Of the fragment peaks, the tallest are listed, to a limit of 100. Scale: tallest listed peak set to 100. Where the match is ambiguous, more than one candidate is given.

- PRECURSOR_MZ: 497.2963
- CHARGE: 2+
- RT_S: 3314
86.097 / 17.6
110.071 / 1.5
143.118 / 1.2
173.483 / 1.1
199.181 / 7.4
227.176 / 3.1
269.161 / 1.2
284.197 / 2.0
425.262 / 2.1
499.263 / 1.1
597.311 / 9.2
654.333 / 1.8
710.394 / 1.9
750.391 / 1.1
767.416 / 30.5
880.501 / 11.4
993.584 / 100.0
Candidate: IIGLGDRHL 0.50 / ILGIGDRHL 0.50
The sequence fits with Ile and with Leu.
Neutral mass: 992.578 Da
Peak assignments, taking the likeliest candidate: 269.161 [y2], 425.262 [y3], 597.311 [y5], 710.394 [y6], 767.416 [y7], 880.501 [y8], 227.176 [b2], 284.197 [b3], 750.391 [y7-NH3], 199.181 [a2], 993.584 [p], 86.097 [imm L/I], 110.071 [imm H]

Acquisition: Origin (species): Homo sapiens. Conditions of this sample: run type: fraction series; strain: SK-N-MC expressing HLA-A*02:01; material: cells; health: Ewing sarcoma; treatment: untreated; extract: HLA class I peptides (bb7.2 immunoprecipitation); fraction: 2. Undigested sample; no protease applied. The data come from Orbitrap Fusion.